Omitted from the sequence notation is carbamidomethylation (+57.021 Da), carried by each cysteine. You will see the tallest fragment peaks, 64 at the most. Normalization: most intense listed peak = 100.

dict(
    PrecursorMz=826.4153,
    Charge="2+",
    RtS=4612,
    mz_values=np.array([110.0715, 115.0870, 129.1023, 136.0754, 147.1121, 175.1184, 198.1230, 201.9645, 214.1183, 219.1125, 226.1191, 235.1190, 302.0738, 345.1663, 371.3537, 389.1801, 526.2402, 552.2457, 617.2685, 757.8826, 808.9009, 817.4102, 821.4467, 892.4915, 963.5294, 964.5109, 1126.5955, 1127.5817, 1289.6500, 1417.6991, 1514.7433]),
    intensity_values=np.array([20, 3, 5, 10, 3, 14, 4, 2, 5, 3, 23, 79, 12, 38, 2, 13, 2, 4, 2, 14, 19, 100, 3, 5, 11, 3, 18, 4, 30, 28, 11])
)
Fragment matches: 175.1184 [y1], 821.4467 [y6], 892.4915 [y7], 963.5294 [y8], 1126.5955 [y9], 1289.6500 [y10], 1417.6991 [y11], 1514.7433 [y12], 757.8826 [y12++], 235.1190 [b2], 526.2402 [b4], 345.1663 [b3-H2O], 617.2685 [b10-H2O++], 817.4102 [precursor-H2O++], 198.1230 [int. PQ-CO], 226.1191 [int. PQ], 389.1801 [int. PQY], 552.2457 [int. PQYY], 110.0715 [imm. H], 136.0754 [imm. Y]
Shortlist:
#1 HPQYYAAYQELLR [99%]
Calculated monoisotopic mass: 1650.8154 Da; Backbone bonds with an ion: 8 of 12

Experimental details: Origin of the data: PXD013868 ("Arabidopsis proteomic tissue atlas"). Taxonomy: Arabidopsis thaliana. Sample details: strain: Columbia-0; genotype: wild type. Enzyme: trypsin. The fragmentation method was HCD, and the measurements were made on Q Exactive HF.